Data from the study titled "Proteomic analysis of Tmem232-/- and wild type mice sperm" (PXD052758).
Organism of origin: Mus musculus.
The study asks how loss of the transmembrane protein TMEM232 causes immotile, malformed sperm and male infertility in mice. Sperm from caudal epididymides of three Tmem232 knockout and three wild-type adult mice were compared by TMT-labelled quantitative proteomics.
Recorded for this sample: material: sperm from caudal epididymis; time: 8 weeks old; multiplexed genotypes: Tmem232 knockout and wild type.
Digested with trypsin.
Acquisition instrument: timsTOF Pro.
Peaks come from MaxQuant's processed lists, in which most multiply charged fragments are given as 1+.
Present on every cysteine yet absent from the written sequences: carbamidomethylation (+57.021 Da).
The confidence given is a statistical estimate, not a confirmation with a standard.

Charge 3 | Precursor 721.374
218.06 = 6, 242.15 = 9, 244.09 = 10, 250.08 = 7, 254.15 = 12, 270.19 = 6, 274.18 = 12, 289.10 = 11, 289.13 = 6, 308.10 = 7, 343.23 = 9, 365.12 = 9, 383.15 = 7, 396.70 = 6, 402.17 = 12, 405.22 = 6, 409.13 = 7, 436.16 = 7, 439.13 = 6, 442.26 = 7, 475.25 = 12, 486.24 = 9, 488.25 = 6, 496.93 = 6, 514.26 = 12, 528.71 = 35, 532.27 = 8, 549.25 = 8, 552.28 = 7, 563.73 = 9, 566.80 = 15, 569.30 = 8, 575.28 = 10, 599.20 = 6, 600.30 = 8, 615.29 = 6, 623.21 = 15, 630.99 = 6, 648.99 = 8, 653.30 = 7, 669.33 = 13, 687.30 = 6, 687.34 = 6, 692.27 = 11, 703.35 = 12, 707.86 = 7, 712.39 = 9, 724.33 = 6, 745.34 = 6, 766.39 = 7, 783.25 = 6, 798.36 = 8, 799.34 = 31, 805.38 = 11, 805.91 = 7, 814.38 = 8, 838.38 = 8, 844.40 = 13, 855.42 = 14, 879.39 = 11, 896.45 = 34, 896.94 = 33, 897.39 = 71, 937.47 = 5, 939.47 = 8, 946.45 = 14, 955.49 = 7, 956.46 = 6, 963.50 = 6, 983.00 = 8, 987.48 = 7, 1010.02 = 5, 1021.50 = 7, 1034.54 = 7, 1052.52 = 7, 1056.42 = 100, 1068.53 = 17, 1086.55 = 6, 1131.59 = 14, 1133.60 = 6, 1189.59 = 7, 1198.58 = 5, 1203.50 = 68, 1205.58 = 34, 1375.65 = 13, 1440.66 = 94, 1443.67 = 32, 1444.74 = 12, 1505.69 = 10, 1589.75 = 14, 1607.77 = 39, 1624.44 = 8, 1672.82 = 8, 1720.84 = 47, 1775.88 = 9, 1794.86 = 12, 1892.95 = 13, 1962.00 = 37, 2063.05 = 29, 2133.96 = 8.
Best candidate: VTAVALTDSVHNVWHQEAGK, probability 99%
Elemental formula: C95H148N28O30 | Monoisotopic mass: 2161.0916 Da | Protein's organism: Mus musculus | Measured neutral mass: 2161.100 Da
Assigned peaks:
532.27	y(5)
669.33	y(6)
855.42	y(7)
1068.53	y(9)
1205.58	y(10)
1607.77	y(14)
1720.84	y(15)
896.45	y(16) 2+
630.99	y(17) 3+
1962.00	y(18)
2063.05	y(19)
442.26	b(5)
514.26	y(5)-H2O
838.38	y(7)-NH3
687.34	y(12)-H2O 2+
745.34	y(13)-NH3 2+
1589.75	y(14)-H2O
937.47	y(17)-NH3 2+
254.15	b(3)-H2O